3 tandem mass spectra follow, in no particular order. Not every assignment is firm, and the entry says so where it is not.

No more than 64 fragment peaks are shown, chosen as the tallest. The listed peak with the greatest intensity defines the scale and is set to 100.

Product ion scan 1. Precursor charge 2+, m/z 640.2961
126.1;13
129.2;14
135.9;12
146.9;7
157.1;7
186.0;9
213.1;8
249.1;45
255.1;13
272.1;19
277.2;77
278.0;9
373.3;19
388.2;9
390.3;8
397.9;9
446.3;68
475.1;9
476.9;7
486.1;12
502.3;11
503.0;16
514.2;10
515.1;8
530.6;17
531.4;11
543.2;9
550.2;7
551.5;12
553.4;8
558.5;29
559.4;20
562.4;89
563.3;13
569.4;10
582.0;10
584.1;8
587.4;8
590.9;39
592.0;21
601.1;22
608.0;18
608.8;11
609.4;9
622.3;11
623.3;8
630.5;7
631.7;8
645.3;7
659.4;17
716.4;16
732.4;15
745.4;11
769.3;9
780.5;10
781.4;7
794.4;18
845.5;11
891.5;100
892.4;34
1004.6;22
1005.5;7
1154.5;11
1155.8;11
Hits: {"VGPDMM(ox)M(ox)LTPR": "65%", "VGPDM(ox)M(ox)MLTPR": "20%", "VGPDM(ox)MM(ox)LTPR": "15%"}
Source protein: cellulase (Ccel_1207, B8I0I9)
Precursor neutral mass: 1278.578 Da
Peak identities, taking the likeliest candidate: 562.4: y9++ | 590.9: y10++ | 272.1: y2 | 373.3: y3 | 794.4: b7 | 129.2: a2 | 255.1: y2-NH3 | 486.1: y4 | 780.5: y6

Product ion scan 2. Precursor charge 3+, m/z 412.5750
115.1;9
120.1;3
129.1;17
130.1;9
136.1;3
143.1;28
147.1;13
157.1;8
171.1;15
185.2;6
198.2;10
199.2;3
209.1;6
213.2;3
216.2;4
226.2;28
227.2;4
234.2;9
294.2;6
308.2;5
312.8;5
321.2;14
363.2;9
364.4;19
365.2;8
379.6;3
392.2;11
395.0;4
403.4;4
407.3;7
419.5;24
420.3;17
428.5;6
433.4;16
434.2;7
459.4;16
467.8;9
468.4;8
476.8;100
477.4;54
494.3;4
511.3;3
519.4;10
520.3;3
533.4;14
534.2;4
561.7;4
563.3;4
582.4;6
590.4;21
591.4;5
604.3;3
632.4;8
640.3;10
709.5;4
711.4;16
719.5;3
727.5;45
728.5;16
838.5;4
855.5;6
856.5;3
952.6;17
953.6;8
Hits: {"IGIPQHAVVSSK": "99%"}
PTMs: none
Monoisotopic mass: 1234.7034 Da
Source protein: cellulase (Ccel_1207, B8I0I9)
Precursor neutral mass: 1234.703 Da
Peak identities: 476.8: y9++ | 727.5: y7 | 143.1: a2 | 419.5: y8-H2O++ | 590.4: y6 | 364.4: y7++ | 952.6: y9 | 129.1: y1-H2O | 420.3: y4 | 728.5: y7 M+1 | 171.1: b2 | 321.2: y3 | 533.4: y10++ | 147.1: y1 | 519.4: y5 | 234.2: y2 | 467.8: y9-H2O++ | 363.2: b4-H2O | 953.6: y9 M+1 | 855.5: y8 | 428.5: y8++ | 591.4: y6 M+1 | 709.5: y7-H2O | 838.5: y8-NH3 | 216.2: y2-H2O | 520.3: y5 M+1 | 856.5: y8 M+1

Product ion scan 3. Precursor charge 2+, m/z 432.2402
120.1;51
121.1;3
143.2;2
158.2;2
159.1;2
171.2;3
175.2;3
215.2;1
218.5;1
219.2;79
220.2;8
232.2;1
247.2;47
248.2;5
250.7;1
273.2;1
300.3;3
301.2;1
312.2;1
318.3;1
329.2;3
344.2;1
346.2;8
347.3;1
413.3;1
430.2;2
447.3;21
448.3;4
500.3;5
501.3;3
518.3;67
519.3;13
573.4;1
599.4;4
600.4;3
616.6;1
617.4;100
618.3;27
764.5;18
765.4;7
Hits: {"VFVATNGR": "99%"}
PTMs: none
Monoisotopic mass: 862.4661 Da
Source protein: cellulase (Ccel_1207, B8I0I9)
Precursor neutral mass: 862.466 Da
Peak identities: 617.4: y6 | 219.2: a2 | 518.3: y5 | 120.1: Imm-F | 247.2: b2 | 618.3: y6 M+1 | 447.3: y4 | 764.5: y7 | 519.3: y5 M+1 | 765.4: y7 M+1 | 448.3: y4 M+1 | 599.4: y6-H2O | 300.3: y6-H2O++ | 175.2: y1 | 329.2: y3-NH3

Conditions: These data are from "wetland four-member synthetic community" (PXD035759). Proteins were cut into peptides with trypsin. Fragmentation was carried out by HCD, with LTQ Orbitrap Elite as the instrument. Fragment tolerance: 0.5 m/z.